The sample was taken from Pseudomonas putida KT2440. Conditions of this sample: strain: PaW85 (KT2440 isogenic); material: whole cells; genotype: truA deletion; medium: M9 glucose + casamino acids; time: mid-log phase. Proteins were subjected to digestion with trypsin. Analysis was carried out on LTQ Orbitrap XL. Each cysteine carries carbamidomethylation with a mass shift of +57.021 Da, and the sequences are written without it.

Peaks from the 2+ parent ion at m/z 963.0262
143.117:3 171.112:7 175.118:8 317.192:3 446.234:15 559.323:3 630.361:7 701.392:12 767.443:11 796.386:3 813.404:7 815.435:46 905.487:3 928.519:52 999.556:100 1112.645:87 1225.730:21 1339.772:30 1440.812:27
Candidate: GIADQTNLLALNAAIEAAR, probability 0.75; GLADQTNLLALNAAIEAAR, probability 0.25
Measured neutral mass: 1924.038 Da
Fragment assignments for the leading candidate:
143.117 3 a2
171.112 7 b2
175.118 8 y1
317.192 3 y3
446.234 15 y4
559.323 3 y5
630.361 7 y6
701.392 12 y7
767.443 11 ?
796.386 3 b8-NH3
813.404 7 b8
815.435 46 y8
905.487 3 ?
928.519 52 y9
999.556 100 y10
1112.645 87 y11
1225.730 21 y12
1339.772 30 y13
1440.812 27 y14